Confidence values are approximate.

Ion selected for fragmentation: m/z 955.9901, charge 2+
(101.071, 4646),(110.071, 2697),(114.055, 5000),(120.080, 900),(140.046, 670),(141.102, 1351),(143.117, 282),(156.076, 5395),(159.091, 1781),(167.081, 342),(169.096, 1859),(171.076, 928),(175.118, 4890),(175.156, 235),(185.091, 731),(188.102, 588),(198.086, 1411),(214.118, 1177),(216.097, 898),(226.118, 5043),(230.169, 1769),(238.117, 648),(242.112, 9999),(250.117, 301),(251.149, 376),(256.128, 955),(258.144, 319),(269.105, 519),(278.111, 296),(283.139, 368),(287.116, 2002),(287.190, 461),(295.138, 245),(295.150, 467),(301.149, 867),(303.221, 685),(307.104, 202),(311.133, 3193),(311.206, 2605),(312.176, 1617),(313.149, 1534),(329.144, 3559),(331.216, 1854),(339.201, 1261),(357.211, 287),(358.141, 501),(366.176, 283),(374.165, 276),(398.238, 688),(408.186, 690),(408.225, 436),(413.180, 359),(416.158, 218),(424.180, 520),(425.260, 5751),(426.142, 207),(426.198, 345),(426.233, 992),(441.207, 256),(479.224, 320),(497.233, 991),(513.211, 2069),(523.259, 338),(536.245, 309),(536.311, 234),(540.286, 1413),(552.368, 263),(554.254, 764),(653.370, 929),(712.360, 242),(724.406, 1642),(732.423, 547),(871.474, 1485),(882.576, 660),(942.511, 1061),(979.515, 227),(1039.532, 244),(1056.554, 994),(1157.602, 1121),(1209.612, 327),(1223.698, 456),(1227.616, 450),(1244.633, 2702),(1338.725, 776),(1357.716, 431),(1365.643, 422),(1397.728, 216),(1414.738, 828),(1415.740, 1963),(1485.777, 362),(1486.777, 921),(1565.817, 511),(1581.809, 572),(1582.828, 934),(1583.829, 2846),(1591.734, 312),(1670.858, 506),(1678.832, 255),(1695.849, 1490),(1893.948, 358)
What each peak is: 175.118 = y1 +R | 312.176 = y2 +H | 425.260 = y3 +L | 540.286 = y4 +D | 653.370 = y5 +L | 724.406 = y6 +A | 871.474 = y7 +F | 942.511 = y8 +A | 1056.554 = y9 +N | 1157.602 = y10 +T | 1244.633 = y11 +S | 1357.716 = y12 +L | 1414.738 = y13 +G | 1485.777 = y14 +A | 1582.828 = y15 +P | 114.055 = b1 +[Acetyl]-A | 242.112 = b2 +Q | 329.144 = b3 +S | 426.198 = b4 +P | 497.233 = b5 +A | 554.254 = b6 +G | 295.150 = y2-NH3 | 523.259 = y4-NH3 | 1039.532 = y9-NH3 | 1227.616 = y11-NH3 | 311.133 = b3-H2O | 408.186 = b4-H2O | 479.224 = b5-H2O | 536.245 = b6-H2O | 214.118 = a2 | 301.149 = a3 | 141.102 = int. PA-CO | 167.081 = int. SP-H2O | 169.096 = int. PA | 185.091 = int. SP | 188.102 = int. QS-CO | 198.086 = int. QS-H2O | 216.097 = int. QS | 226.118 = int. PAG | 238.117 = int. SPA-H2O | 251.149 = int. LH | 256.128 = int. SPA | 258.144 = int. GLS | 295.138 = int. QSP-H2O | 313.149 = int. QSP | 339.201 = int. PAGL | 366.176 = int. DLH | 374.165 = int. STNA | 426.233 = int. PAGLS | 101.071 = immonium Q | 110.071 = immonium H | 120.080 = immonium F
Candidate peptides:
1) [Acetyl]-AQSPAGLSTNAFALDLHR, probability 0.99
Formula: C83H131N25O27
Error: +0.5 ppm
Intensity explained: 67%
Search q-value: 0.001
Species: Nematostella vectensis
Measured neutral mass: 1909.966 Da
Residues the ladder does not order: none

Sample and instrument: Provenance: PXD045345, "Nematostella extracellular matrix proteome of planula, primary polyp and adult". Taxon: Nematostella vectensis. Sample details: material: decellularized mesoglea (extracellular matrix). Digestion: trypsin. Note that the instrument was Q Exactive.